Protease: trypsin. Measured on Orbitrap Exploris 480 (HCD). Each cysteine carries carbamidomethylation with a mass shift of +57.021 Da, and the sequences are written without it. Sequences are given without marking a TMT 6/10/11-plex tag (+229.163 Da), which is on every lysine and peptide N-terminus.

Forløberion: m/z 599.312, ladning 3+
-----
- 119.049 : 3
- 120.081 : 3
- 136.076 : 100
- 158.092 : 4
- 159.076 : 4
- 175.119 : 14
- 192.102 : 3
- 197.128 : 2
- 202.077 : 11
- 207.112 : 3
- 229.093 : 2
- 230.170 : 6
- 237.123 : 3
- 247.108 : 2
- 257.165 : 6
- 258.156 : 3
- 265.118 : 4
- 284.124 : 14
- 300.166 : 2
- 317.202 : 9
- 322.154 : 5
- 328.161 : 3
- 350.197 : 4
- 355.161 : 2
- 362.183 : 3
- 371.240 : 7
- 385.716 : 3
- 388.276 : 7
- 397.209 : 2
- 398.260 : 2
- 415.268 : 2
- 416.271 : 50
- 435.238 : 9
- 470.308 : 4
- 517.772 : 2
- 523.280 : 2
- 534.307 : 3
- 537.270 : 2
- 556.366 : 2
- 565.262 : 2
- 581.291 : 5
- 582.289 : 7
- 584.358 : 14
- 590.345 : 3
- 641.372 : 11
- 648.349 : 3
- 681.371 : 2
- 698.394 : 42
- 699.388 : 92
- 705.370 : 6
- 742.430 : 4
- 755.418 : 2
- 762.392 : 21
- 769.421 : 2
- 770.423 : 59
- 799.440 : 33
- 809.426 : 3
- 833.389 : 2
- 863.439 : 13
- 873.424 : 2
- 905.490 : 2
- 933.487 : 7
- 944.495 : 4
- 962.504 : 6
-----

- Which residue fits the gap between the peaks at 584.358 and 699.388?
  The gap equals 115.030 and corresponds to aspartate (D), which has a residue mass of 115.027.

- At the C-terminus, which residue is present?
  Arginine [R].

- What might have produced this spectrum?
  SVPADAYTGGNVIM(+15.99)R [firm]

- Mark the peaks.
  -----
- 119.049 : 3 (unassigned)
- 120.081 : 3 (unassigned)
- 136.076 : 100 (Y immonium)
- 158.092 : 4 (y(1)-NH3)
- 159.076 : 4 (TG internal)
- 175.119 : 14 (y(1))
- 192.102 : 3 (unassigned)
- 197.128 : 2 (VP internal)
- 202.077 : 11 (unassigned)
- 207.112 : 3 (unassigned)
- 229.093 : 2 (GGN internal)
- 230.170 : 6 (whole tag)
- 237.123 : 3 (YT-CO internal)
- 247.108 : 2 (YT-H2O internal)
- 257.165 : 6 (unassigned)
- 258.156 : 3 (y(2)-CH4SO)
- 265.118 : 4 (YT internal)
- 284.124 : 14 (PAD internal)
- 300.166 : 2 (unassigned)
- 317.202 : 9 (b(1))
- 322.154 : 5 (y(2))
- 328.161 : 3 (GGNV internal)
- 350.197 : 4 (unassigned)
- 355.161 : 2 (PADA internal)
- 362.183 : 3 (unassigned)
- 371.240 : 7 (y(3)-CH4SO)
- 385.716 : 3 (unassigned)
- 388.276 : 7 (a(2))
- 397.209 : 2 (unassigned)
- 398.260 : 2 (b(2)-H2O)
- 415.268 : 2 (unassigned)
- 416.271 : 50 (b(2))
- 435.238 : 9 (y(3))
- 470.308 : 4 (y(4)-CH4SO)
- 517.772 : 2 (unassigned)
- 523.280 : 2 (unassigned)
- 534.307 : 3 (y(4))
- 537.270 : 2 (unassigned)
- 556.366 : 2 (a(4))
- 565.262 : 2 (unassigned)
- 581.291 : 5 (unassigned)
- 582.289 : 7 (unassigned)
- 584.358 : 14 (b(4))
- 590.345 : 3 (unassigned)
- 641.372 : 11 (y(6)-CH4SO)
- 648.349 : 3 (y(5))
- 681.371 : 2 (b(5)-H2O)
- 698.394 : 42 (y(7)-CH4SO)
- 699.388 : 92 (b(5))
- 705.370 : 6 (y(6))
- 742.430 : 4 (a(6))
- 755.418 : 2 (unassigned)
- 762.392 : 21 (y(7))
- 769.421 : 2 (unassigned)
- 770.423 : 59 (b(6))
- 799.440 : 33 (y(8)-CH4SO)
- 809.426 : 3 (unassigned)
- 833.389 : 2 (unassigned)
- 863.439 : 13 (y(8))
- 873.424 : 2 (unassigned)
- 905.490 : 2 (a(7))
- 933.487 : 7 (b(7))
- 944.495 : 4 (unassigned)
- 962.504 : 6 (y(9)-CH4SO)
-----

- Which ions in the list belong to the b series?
  b1, b2, b4, b5, b6 and b7.

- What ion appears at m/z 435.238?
  What appears at m/z 435.238 is y(3), namely the last 3 residues (IMR), charge 1+.

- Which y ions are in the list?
  y1, y2, y3, y4, y5, y6, y7 and y8.